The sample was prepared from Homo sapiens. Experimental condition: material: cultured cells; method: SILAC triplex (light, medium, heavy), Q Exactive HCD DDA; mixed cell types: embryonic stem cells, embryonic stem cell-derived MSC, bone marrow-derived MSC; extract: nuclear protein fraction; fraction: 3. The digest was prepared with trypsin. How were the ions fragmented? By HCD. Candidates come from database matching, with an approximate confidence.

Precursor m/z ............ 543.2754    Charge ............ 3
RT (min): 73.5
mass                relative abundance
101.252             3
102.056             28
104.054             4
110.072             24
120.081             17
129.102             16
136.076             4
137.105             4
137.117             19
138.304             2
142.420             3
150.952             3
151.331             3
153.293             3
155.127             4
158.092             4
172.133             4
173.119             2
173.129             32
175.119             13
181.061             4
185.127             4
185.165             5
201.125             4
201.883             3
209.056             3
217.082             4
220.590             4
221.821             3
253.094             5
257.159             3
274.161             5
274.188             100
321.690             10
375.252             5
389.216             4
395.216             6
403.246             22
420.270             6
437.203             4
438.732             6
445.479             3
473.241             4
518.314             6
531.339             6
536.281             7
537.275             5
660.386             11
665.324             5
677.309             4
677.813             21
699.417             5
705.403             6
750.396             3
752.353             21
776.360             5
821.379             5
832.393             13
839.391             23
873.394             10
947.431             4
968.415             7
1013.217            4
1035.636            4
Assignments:
175.119,y(1) +R
274.188,y(2) +V
389.216,y(3) +D
536.281,y(4) +F
665.324,y(5) +E
752.353,y(6) +S
839.391,y(7) +S
968.415,y(8) +E
403.246,b(3) +RVF
531.339,b(4) +K
660.386,b(5) +E
395.216,b(6)++ +E
438.732,b(7)++ +S
677.813,b(11)++
158.092,y(1)-NH3
257.159,y(2)-NH3
821.379,y(7)-H2O
321.690,b(5)-H2O++
473.241,b(8)-H2O++
375.252,a(3)
537.275,prec-H2O+++
217.082,internal ES
102.056,immonium E
120.081,immonium F
Putative IDs:
1) RVFKEESSEFDVR (prob. 99%)
Molecular formula: C71H110N20O24
Calculated monoisotopic mass: 1626.8002 Da
Precursor mass error: +2.6 ppm
Share of listed intensity explained: 58%
Protein: Nucleolus and neural progenitor protein (NEPRO, Q6NW34)
Location: 301-313
Protein's organism: Homo sapiens
Measured neutral mass: 1626.804 Da